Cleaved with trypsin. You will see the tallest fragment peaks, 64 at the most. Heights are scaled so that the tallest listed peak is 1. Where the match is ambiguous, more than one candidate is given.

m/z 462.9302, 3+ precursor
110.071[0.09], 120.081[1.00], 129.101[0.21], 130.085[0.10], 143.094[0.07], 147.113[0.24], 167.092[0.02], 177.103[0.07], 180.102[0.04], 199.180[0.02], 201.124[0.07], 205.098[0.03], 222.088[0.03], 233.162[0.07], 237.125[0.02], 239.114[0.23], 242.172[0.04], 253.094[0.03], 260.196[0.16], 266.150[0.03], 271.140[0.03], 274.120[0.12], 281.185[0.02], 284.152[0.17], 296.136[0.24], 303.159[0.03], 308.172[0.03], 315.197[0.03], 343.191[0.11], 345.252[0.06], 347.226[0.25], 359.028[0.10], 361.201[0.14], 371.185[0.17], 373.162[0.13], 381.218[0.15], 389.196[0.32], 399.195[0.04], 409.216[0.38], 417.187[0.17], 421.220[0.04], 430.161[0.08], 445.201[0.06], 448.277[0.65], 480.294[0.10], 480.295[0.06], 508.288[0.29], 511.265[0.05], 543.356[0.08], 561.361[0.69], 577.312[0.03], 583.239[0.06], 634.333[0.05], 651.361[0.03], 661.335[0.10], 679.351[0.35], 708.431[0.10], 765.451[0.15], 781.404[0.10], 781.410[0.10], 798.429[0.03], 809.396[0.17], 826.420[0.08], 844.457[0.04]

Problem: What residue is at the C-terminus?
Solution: Residue: lysine (K).

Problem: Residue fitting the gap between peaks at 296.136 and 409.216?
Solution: The gap amounts to 113.080; the matching residue is leucine or isoleucine (L/I) at residue mass 113.084.

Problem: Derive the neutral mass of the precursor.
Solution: 1385.769 Da, from (m/z − 1.00728) × 3.

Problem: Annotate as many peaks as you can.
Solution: 147.113 -> y1 +K; 260.196 -> y2 +L; 347.226 -> y3 +S; 448.277 -> y4 +T; 561.361 -> y5 +L; 281.185 -> y5^2; 708.431 -> y6 +F; 765.451 -> y7 +G; 239.114 -> b2 +TH; 296.136 -> b3 +G; 409.216 -> b4 +L; 508.288 -> b5 +V; 679.351 -> b7 +NG; 826.420 -> b8 +F; 129.101 -> y1-H2O; 130.085 -> y1-NH3; 543.356 -> y5-H2O; 303.159 -> b6-NH3^2; 661.335 -> b7-H2O; 809.396 -> b8-NH3; 480.294 -> a5; 651.361 -> a7; 798.429 -> a8; 177.103 -> internal GF-CO; 201.124 -> internal SL; 205.098 -> internal GF; 271.140 -> internal VNG; 308.172 -> internal HGL; 110.071 -> Imm-H; 120.081 -> Imm-F

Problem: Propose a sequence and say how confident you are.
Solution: {"THGLVNGFLTSLK": "confident"}